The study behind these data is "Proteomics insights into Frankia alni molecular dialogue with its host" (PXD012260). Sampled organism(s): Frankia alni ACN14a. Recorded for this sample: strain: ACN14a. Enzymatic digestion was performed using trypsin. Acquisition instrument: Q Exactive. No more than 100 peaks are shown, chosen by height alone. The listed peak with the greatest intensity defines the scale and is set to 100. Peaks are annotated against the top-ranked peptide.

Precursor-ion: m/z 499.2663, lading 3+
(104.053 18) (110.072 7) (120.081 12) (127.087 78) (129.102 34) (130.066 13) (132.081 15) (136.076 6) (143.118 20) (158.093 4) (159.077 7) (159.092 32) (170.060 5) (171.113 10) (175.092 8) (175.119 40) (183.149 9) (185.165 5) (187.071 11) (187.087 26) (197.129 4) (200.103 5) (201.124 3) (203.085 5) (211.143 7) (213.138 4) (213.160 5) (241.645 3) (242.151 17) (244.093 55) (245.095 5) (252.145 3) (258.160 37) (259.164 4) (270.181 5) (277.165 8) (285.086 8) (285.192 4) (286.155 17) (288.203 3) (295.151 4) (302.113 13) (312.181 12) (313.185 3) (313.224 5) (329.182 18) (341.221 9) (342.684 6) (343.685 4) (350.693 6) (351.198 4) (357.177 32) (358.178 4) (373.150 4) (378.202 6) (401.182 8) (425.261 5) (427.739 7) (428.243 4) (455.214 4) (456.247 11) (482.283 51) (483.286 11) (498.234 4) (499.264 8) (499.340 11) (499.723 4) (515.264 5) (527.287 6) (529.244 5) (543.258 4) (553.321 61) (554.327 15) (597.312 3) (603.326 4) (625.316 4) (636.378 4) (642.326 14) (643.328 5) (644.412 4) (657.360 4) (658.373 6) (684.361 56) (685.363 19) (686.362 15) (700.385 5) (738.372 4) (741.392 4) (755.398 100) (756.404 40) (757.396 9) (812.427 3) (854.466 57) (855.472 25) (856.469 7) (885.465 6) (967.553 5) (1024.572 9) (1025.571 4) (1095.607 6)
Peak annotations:
m/z 104.053: immonium M
m/z 110.072: immonium H
m/z 143.118: int(GL-CO)
m/z 158.093: y1-NH3
m/z 159.077: int(DA-CO)
m/z 159.092: immonium W
m/z 171.113: int(GL)
m/z 175.092: int(AM-CO)
m/z 175.119: y1
m/z 185.165: int(LV-CO)
m/z 187.071: int(DA)
m/z 203.085: int(AM)
m/z 213.138: y3²⁺
m/z 213.160: int(LV)
m/z 241.645: y4²⁺
m/z 242.151: int(AGL)
m/z 244.093: int(DAG)
m/z 245.095: int(DAG) 13C
m/z 258.160: a2
m/z 259.164: a2 13C
m/z 270.181: int(GLV)
m/z 277.165: y5²⁺
m/z 286.155: b2
m/z 295.151: y2-NH3
m/z 302.113: int(WD)
m/z 312.181: y2
m/z 313.185: y2 13C
m/z 341.221: int(AGLV)
m/z 342.684: y6²⁺
m/z 357.177: int(DAGL)
m/z 358.178: int(DAGL) 13C
m/z 373.150: int(WDA)
m/z 378.202: y7²⁺
m/z 401.182: b3
m/z 425.261: y3
m/z 427.739: y8²⁺
m/z 428.243: y8²⁺ 13C
m/z 482.283: y4
m/z 483.286: y4 13C
m/z 499.264: precursor³⁺
m/z 529.244: b5
m/z 553.321: y5
m/z 554.327: y5 13C
m/z 597.312: y12-NH3²⁺
m/z 642.326: b6
m/z 643.328: b6 13C
m/z 684.361: y6
m/z 685.363: y6 13C
m/z 686.362: y6 13C2
m/z 738.372: y7-NH3
m/z 741.392: b7
m/z 755.398: y7
m/z 756.404: y7 13C
m/z 812.427: b8
m/z 854.466: y8
m/z 855.472: y8 13C
m/z 856.469: y8 13C2
m/z 967.553: y9
m/z 1024.572: y10
m/z 1025.571: y10 13C
m/z 1095.607: y11
Proposed peptide: VWDAGLVAMAGIHR (near certain)
Modified residues: none; Calculated mass: 1494.7766 Da; Explained intensity: 72%; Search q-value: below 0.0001; Protein: Aminoglycoside phosphotransferase domain-containing protein (FRAAL5329, Q0REZ0); Position in protein: 177-190; Order not shown by the fragments: V1-W2